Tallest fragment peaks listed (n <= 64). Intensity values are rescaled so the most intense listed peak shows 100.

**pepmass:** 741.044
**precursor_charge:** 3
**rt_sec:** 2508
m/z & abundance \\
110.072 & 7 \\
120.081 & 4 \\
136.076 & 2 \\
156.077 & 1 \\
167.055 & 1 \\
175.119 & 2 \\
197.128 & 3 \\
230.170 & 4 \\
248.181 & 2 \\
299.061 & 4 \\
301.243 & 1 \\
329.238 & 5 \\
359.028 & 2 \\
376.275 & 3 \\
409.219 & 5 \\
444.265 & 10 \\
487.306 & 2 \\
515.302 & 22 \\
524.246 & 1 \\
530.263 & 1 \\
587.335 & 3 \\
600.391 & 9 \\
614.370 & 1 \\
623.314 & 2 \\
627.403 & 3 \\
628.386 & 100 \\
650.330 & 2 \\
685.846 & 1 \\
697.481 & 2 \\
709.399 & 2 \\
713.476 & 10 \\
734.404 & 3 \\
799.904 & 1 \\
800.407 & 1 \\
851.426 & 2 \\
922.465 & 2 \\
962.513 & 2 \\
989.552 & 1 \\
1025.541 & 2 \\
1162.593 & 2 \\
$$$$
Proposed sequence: [TMT6plex]-GGTAAFIDAEHALDVN[Deamidated]YAR - almost certain, 99%
Modifications: a TMT 6/10/11-plex tag on the N-terminus and deamidation on N16; Molecular formula: C95[13C]4H150N25[15N]O32; Monoisotopic mass: 2220.1014 Da; Share of listed intensity explained: 20%; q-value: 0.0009; Source protein: Protein RecA (recA, A0ABX6NL52); Protein positions: 93-111; Organism: Oceanidesulfovibrio marinus; Order not shown by the fragments: G1-A5, I7-D8, A9-E10, L13-D14, Y17-A18
Annotation: 110.072 = imm(H); 409.219 = y3; 230.170 = intact tag; 120.081 = imm(F); 587.335 = b5; 734.404 = b6; 175.119 = y1; 650.330 = b11(2+); 1162.593 = b10; 623.314 = y5; 962.513 = b8; 922.465 = y8; 851.426 = y7; 136.076 = imm(Y); 530.263 = y9(2+); 800.407 = b14(2+) iso1; 685.846 = b12(2+); 799.904 = b14(2+); 524.246 = y4

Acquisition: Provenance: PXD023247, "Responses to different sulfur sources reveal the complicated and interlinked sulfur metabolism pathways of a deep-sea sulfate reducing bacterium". Sample origin: Oceanidesulfovibrio marinus. Conditions of this sample: run type: fraction series; strain: CS1; material: cells. The proteins had been digested by trypsin. These are HCD spectra acquired on Q Exactive Plus.